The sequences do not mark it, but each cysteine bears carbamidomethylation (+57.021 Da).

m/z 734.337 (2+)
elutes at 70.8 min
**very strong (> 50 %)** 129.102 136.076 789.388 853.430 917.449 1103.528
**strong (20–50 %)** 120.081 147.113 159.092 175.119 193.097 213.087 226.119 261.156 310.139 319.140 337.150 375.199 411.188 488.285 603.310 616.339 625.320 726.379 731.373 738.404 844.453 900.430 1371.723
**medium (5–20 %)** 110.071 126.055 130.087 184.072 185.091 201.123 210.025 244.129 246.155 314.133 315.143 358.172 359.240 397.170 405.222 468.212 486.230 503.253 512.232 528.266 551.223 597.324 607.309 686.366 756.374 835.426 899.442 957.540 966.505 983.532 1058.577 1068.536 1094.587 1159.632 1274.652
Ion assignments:
136.076 imm. Y
789.388 y6
1103.528 y8
917.449 y7
159.092 imm. W
175.119 y1
488.285 y4
603.310 y5
899.442 y7-18
184.072 b3-18
359.240 y3
551.223 b5
246.155 y2
Candidates:
  GSGYWQWDELAR, probability 0.99
Modifications: none; Chemical formula: C67H90N18O20; Explained intensity: 32%; Observed mass: 1466.659 Da

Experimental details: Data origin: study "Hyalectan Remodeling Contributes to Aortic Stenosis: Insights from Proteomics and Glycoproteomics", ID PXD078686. Taxonomy: Homo sapiens. Conditions of this sample: material: aortic valve leaflet; extract: 4 M guanidine hydrochloride extract (core matrisome), deglycosylated. Cleavage enzyme: trypsin. Spectra from Q Exactive HF, fragmentation method HCD.